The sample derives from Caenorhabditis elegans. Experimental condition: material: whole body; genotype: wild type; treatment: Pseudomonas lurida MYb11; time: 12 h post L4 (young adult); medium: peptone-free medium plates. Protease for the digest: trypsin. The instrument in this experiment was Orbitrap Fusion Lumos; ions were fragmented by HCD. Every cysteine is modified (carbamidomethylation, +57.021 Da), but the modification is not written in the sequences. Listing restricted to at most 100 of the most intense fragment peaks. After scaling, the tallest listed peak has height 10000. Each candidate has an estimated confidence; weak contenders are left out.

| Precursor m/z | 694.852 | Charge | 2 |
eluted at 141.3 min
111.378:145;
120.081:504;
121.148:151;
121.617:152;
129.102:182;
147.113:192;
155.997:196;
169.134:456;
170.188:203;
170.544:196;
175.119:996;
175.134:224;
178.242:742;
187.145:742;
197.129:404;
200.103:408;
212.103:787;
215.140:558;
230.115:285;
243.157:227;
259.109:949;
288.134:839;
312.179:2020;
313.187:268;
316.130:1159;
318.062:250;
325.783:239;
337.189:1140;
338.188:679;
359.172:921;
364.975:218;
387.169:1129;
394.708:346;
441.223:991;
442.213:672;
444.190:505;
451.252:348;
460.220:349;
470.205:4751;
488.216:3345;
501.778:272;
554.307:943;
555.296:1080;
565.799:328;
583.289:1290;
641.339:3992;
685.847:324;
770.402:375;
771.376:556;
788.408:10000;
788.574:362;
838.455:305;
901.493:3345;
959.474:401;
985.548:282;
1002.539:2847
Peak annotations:
ion	m/z
y1	175.119
y2	312.179
y3	441.223
y4	554.307
y5	641.339
y6	788.408
y6 2+	394.708
y7	901.493
y7 2+	451.252
y8	1002.539
y8 2+	501.778
y10 2+	565.799
b2	259.109
b3	316.130
b4	387.169
b5	488.216
y6-H2O	770.402
y6-NH3	771.376
b5-H2O	470.205
b6-H2O	583.289
a3	288.134
a4	359.172
a5	460.220
parent-H2O 2+	685.847
TI-CO internal	187.145
TI-H2O internal	197.129
GAT-H2O internal	212.103
TI internal	215.140
GAT internal	230.115
imm(F)	120.081
Peptide call: (pyro)-QFGATIFSLEHR (0.99)
Modified residues: cyclisation to pyroglutamate on the N-terminus
Elemental formula: C64H93N17O18
Calculated monoisotopic mass: 1387.6884 Da
Matched intensity: 82%
Backbone bonds with an ion: 10 of 11
Taxon: Caenorhabditis elegans
Precursor neutral mass: 1387.689 Da
Order taken from the database: Q1-F2